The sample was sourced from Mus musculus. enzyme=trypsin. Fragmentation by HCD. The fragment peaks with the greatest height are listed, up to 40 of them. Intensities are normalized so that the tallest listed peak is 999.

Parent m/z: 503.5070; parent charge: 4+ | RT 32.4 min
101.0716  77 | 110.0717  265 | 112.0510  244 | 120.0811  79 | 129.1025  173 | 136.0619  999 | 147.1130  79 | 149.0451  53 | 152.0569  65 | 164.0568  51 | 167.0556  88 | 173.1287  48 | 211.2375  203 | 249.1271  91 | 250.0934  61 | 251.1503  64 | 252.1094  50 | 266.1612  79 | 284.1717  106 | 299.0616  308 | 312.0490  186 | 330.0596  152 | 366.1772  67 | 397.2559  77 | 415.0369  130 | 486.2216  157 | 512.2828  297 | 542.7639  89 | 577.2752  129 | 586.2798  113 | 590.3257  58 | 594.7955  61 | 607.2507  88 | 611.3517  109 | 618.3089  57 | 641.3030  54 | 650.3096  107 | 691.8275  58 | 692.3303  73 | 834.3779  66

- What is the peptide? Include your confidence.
  RM(ox)ESSINHISQTVDIHK
Estimated probability: 99%
Other possibilities: n/a

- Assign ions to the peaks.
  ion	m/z
y4	512.2828
imm. H	110.0717
y1-H2O	129.1025
b8++	486.2216
b10-H2O++	577.2752
b10++	586.2798
y5	611.3517
b11++	650.3096
y2	284.1717
b9++	542.7639
b5	607.2507
y2-H2O	266.1612
y1	147.1130
y3	397.2559
imm. Q	101.0716
b12-H2O++ 13C	692.3303
internal-DIH	366.1772
b7	834.3779
b12-H2O++	691.8275
b11-H2O++	641.3030

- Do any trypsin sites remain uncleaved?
  Yes; the enzyme missed 1, after R1.

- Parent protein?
  Abl interactor 1 (Abi1, Q8CBW3), residues 85 to 101 (other genes whose proteins hold it: 1).

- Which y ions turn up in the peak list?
  y1, y2, y3, y4 and y5.